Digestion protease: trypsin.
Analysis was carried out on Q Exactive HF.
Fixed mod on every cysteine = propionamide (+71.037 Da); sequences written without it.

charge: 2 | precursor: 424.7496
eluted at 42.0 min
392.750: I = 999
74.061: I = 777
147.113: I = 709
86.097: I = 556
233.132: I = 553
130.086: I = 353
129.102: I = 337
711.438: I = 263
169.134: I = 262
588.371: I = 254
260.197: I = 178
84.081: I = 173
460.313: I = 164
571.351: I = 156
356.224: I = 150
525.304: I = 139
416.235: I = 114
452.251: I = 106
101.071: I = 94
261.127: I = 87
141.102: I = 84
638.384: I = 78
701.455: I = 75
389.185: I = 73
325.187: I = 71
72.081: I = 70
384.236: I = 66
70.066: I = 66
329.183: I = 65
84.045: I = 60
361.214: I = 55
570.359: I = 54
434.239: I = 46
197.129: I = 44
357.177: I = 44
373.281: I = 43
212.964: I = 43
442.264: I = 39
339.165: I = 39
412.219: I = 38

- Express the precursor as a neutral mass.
  847.485 Da, obtained as 2 × (m/z − 1.00728).

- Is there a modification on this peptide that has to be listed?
  Yes. Mods: oxidation on M1.

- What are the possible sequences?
  1. M[Oxidation]LQSLIK	99%

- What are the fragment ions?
  392.75 = prec-CH4SO^2, 147.11 = y1, 86.10 = imm L/I, 233.13 = a2, 130.09 = y1-NH3, 129.10 = y1-H2O, 588.37 = y5, 260.20 = y2, 84.08 = imm K-NH3, 460.31 = y4, 571.35 = y5-NH3, 525.30 = b5-CH4SO, 416.24 = prec-NH3^2, 101.07 = imm Q, 261.13 = b2, 638.38 = b6-CH4SO, 701.46 = y6, 389.19 = b3, 325.19 = b3-CH4SO, 329.18 = internal LQS, 84.05 = imm Q-NH3, 570.36 = y5-H2O, 197.13 = b2-CH4SO, 373.28 = y3, 442.26 = internal LQSL, 412.22 = b4-CH4SO

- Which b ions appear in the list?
  b2 and b3.

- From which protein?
  ATP synthase F(0) complex subunit j, mitochondrial (ATP5MJ, P14790), residues 1 to 7; number of other genes with the same peptide: 1.